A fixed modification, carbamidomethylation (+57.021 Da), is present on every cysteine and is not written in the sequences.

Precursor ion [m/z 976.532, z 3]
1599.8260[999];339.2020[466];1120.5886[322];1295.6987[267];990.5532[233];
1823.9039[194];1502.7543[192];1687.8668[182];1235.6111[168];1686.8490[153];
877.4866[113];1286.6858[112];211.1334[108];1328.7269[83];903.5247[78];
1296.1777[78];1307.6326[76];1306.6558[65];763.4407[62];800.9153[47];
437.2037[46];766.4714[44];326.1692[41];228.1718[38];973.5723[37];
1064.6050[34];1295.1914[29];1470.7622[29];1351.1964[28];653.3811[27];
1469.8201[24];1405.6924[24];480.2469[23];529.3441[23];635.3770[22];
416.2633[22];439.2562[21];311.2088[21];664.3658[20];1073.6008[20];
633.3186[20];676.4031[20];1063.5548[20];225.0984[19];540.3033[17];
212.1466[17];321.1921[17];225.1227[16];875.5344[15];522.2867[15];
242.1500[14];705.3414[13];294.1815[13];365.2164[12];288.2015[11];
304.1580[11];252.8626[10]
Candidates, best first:
#1 PLQPLDLTLLHSPPVADGWNSFLGAIR 0.99
Monoisotopic mass: 2926.5705 Da; Matched intensity: 71%; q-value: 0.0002; Protein match: Carboxymuconolactone decarboxylase-like domain-containing protein (SMACR_06509, A0A8S8ZHJ2); Organism: Sordaria macrospora; Neutral mass: 2926.574 Da; Order not fixed by the main ion series: P1-Q3, P4-D6, L7-L10, P14-V15, G24-A25, I26-R27
Identified fragments: HS internal at 225.0984; LQ internal at 242.1500; y2 at 288.2015; PPV internal at 294.1815; a3 at 311.2088; b3-H2O at 321.1921; PLD internal at 326.1692; b3 at 339.2020; PPVA internal at 365.2164; y4 at 416.2633; PLDL internal at 439.2562; PPVAD internal at 480.2469; y5 at 529.3441; PLDLT internal at 540.3033; PLDLTL internal at 653.3811; b6 at 664.3658; y6 at 676.4031; y7 at 763.4407; y8 at 877.4866; b9-H2O at 973.5723; y9 at 1063.5548; y10 at 1120.5886; y11 at 1235.6111; y24-NH3++ at 1286.6858; y24++ at 1295.1914; y12 at 1306.6558; y14 at 1502.7543; y15 at 1599.8260; y16 at 1686.8490; y16 M+1 at 1687.8668; y17 at 1823.9039

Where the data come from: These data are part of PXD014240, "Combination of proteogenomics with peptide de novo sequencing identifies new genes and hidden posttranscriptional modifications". In terms of species, the sample is from Sordaria macrospora. Experimental condition: strain: R19027 (wild type); genotype: wild type; genome: PRJNA391581; material: mycelium; time: 7 days; medium: BMM liquid medium; method: trypsin digestion, pH 8. Digest: trypsin.